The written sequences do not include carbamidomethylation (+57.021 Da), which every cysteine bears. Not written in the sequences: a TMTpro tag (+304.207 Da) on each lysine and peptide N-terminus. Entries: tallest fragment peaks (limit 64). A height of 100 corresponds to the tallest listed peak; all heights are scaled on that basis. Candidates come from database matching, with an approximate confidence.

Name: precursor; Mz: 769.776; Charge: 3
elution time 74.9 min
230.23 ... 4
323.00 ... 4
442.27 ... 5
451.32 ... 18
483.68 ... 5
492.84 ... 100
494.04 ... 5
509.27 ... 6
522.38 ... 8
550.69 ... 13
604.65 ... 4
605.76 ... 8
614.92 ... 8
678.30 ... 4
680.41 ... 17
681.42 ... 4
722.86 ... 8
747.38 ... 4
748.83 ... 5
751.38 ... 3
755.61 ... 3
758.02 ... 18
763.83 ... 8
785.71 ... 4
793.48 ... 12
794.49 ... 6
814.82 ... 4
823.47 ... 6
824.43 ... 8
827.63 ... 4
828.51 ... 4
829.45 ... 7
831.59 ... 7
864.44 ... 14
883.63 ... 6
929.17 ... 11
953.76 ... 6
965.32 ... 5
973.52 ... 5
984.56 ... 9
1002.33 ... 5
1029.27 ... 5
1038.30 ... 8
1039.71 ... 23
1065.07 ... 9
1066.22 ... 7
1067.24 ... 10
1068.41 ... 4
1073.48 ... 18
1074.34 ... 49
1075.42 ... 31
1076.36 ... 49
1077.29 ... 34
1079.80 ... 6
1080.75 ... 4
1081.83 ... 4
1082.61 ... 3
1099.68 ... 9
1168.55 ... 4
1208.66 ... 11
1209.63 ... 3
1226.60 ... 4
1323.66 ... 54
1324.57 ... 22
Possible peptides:
  GFGNIATNEDTKK (99%)
Modified residues: only the fixed ones; Matched intensity: 46%; Bonds covered: 10 of 12; Protein match: Fibrinogen beta chain (Fgb, P14480); Position in protein: 290-302; Order not shown by the fragments: G3-N4, T7-N8
What each peak is: 451.32: y_1, 492.84: y_3(2+), 509.27: b_2, 550.69: y_4(2+), 614.92: y_5(2+), 680.41: b_4, 681.42: b_4 isotope, 758.02: y_8(2+), 793.48: b_5, 794.49: b_5 isotope, 864.44: b_6, 883.63: y_2, 929.17: b_12(2+), 973.52: y_12(2+), 984.56: y_3, 1099.68: y_4, 1208.66: b_9, 1209.63: b_9 isotope, 1323.66: b_10, 1324.57: b_10 isotope

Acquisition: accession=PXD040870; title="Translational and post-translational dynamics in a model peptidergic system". Sampled organism(s): Rattus norvegicus. The sample: strain: Sprague Dawley; material: supraoptic nucleus (neuronal cell bodies); group: treatments mixed within TMT plex: control and 48 h water deprivation; fraction: 13. Digested with trypsin. Measured on Orbitrap Fusion Lumos (CID). The fragment scans are low resolution (about ±0.5 m/z).